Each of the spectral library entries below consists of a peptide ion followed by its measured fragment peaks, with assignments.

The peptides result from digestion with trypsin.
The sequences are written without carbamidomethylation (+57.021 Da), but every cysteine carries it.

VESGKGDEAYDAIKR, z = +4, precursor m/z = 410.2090
101.071	7	?
102.055	12	E immonium
110.072	7	?
115.087	8	?
120.081	11	?
129.102	72	?
130.086	7	?
136.076	100	Y immonium
147.113	10	?
157.097	8	?
157.134	6	?
173.129	27	?
175.119	46	y1
186.124	10	GK internal
187.144	28	?
201.123	40	a2
207.113	7	?
214.053	10	?
215.139	6	?
215.397	13	?
229.118	10	b2
240.134	12	?
241.658	15	?
242.149	9	?
244.171	14	y4++
246.127	25	?
249.090	13	?
279.098	8	YD internal
301.685	11	y5++
302.098	7	GDE internal
303.214	22	y2
383.216	14	y6++
385.256	19	?
416.297	21	y3
424.759	6	?
425.255	7	?
432.256	7	?
459.293	6	?
460.295	7	?
470.572	10	y13+++
470.906	11	y13+++ isotope
474.249	7	y8-H2O++
482.309	79	?
487.335	53	y4
490.312	8	?
490.807	8	?
507.582	12	?
531.332	9	?
547.283	31	?
556.235	10	?
569.279	9	y10++
574.246	12	?
602.362	82	y5
604.328	14	?
618.356	31	?
627.273	6	?
645.283	18	?
676.343	12	?
685.278	7	?
738.305	6	?
738.461	14	?
756.316	10	?
765.425	31	y6
836.462	7	y7
Confidence: confident

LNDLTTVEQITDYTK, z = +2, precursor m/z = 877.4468
129.102	8	y1-H2O
130.086	3	y1-NH3
136.076	3	Y immonium
147.113	7	y1
183.113	7	TV-H2O internal
187.144	3	LT-CO internal
197.128	3	LT-H2O internal
200.139	3	a2
201.123	7	TV internal
211.107	8	b2-NH3
215.138	7	LT internal
228.134	25	b2
229.118	3	DL internal
230.077	11	ND internal
248.160	9	y2
258.108	3	EQ internal
272.171	3	?
312.155	5	DLT-H2O internal
326.134	10	b3-NH3
330.165	7	DLT internal
343.136	3	?
343.160	100	b3
380.145	2	TDY internal
409.170	3	?
411.223	27	y3
413.203	3	?
426.197	14	?
428.249	9	a4
439.217	2	b4-NH3
444.208	10	NDLT internal
456.244	8	b4
458.224	2	TVEQ internal
494.258	3	?
508.236	2	y4-H2O
509.234	3	?
512.271	5	?
522.258	3	?
526.249	17	y4
529.296	2	a5
539.280	3	b5-H2O
540.265	2	b5-NH3
557.291	2	b5
605.294	2	?
609.289	3	y5-H2O
622.324	4	?
627.297	30	y5
654.346	3	?
706.946	2	?
739.394	2	b7-H2O
740.382	19	y6
851.419	7	y7-NH3
868.440	13	y7
888.430	2	?
979.465	8	y8-H2O
997.481	46	y8
1096.551	28	y9
1180.578	2	y10-NH3
1197.599	40	y10
1262.625	3	?
1280.634	2	y11-H2O
1281.634	3	y11-H2O isotope
1298.645	46	y11
1411.737	5	y12
1526.763	11	y13
Confidence: confident

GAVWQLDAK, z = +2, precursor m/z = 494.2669
101.071	17	a2
120.081	7	?
127.087	15	?
129.066	15	b2
129.102	20	y1-H2O
130.065	2	?
130.086	6	y1-NH3
132.081	6	?
136.075	4	?
143.118	6	AV-CO internal
147.113	19	y1
155.118	1	?
157.133	3	?
159.091	53	W immonium
170.060	11	?
171.113	1	AV internal
175.119	3	?
183.112	17	?
187.086	7	?
197.128	2	?
200.139	7	a3
201.123	6	y2-NH3
204.113	5	?
207.112	1	?
218.149	52	y2
225.123	3	?
228.134	16	b3
229.118	3	LD internal
242.149	3	QL internal
258.159	12	VW-CO internal
286.154	13	VW internal
298.118	11	?
300.155	3	LDA internal
303.325	3	?
315.145	27	WQ internal
315.165	2	y3-H2O
333.176	28	y3
339.166	5	?
340.149	5	?
357.175	7	QLD internal
363.676	6	?
369.191	1	?
372.189	8	y6-NH3++
373.151	1	?
380.702	5	y6++
410.202	3	?
414.212	11	b4
446.260	40	y4
501.209	1	?
509.202	5	?
526.228	4	?
543.255	9	WQLD internal
556.307	14	y5-H2O
557.291	33	y5-NH3
574.318	44	y5
614.293	3	?
642.325	1	?
725.361	6	?
726.350	2	?
742.384	3	y6-H2O
743.369	6	y6-NH3
760.396	100	y6
817.301	3	?
859.466	15	y7
Confidence: confident

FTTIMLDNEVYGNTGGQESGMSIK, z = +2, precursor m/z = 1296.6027
120.081	7	F immonium
129.102	5	y1-H2O
147.113	11	y1
187.144	10	TI-CO internal
214.262	13	?
215.138	9	TI internal
231.112	12	b2-H2O
245.131	8	IM internal
249.123	7	b2
260.196	8	y2
298.175	9	TTI-H2O internal
314.149	22	?
316.186	7	TTI internal
332.160	67	b3-H2O
343.160	7	LDN internal
346.179	7	TIM internal
347.228	29	y3
350.170	13	b3
360.158	7	MLD internal
417.249	8	?
435.260	16	a4
445.244	34	b4-H2O
447.225	6	TTIM internal
458.183	6	DNEV internal
463.200	9	?
463.254	19	b4
472.201	7	LDNE internal
478.269	9	y4
518.296	11	?
535.290	28	y5
542.299	6	?
558.273	12	?
566.299	6	a5
576.285	21	b5-H2O
594.295	13	b5
603.244	13	?
622.322	42	y6
671.359	9	?
689.371	8	b6-H2O
702.310	5	?
751.364	28	y7
822.406	6	b7
879.422	6	y8
901.410	6	?
936.446	25	b8
993.465	44	y10
1030.464	5	?
1047.478	7	b9-H2O
1048.472	8	b9-NH3
1065.490	21	b9
1094.513	35	y11
1147.544	5	?
1208.554	23	y12
1247.571	7	y13-H2O
1248.555	11	y13-NH3
1265.577	99	y13
1410.636	7	y14-H2O
1411.620	12	y14-NH3
1428.639	100	y14
1527.709	37	y15
1656.751	10	b15
1770.796	13	y17
1885.817	15	y18
1998.900	7	y19
Confidence: confident